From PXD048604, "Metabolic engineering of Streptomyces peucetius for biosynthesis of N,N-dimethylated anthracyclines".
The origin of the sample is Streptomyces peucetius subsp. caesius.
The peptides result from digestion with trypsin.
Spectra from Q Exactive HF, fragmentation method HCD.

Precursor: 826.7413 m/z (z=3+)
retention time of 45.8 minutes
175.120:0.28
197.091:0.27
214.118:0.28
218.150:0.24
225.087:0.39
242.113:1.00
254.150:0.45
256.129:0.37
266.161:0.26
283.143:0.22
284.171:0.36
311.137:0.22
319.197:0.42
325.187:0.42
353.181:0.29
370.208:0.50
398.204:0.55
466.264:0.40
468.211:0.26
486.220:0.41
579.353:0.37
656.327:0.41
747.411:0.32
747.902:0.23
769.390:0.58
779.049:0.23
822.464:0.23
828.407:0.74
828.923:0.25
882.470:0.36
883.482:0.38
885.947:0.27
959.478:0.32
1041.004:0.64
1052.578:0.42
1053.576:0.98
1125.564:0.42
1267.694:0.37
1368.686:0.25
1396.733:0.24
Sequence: [Carbamidomethyl]-SPGVYFDSSIDKTSDKDIFTAK, 45%
Observed mass: 2477.202 Da
Ion assignments: y2+ 218.150; y3+ 319.197; y4+ 466.264; y5+ 579.353; y7+ 822.464; y10+ 1125.564; y12+ 1368.686; y16++ 885.947; y17++ 959.478; y18++ 1041.004; b2+ 242.113; b4+ 398.204; a2+ 214.118; a4+ 370.208; int PGV 254.150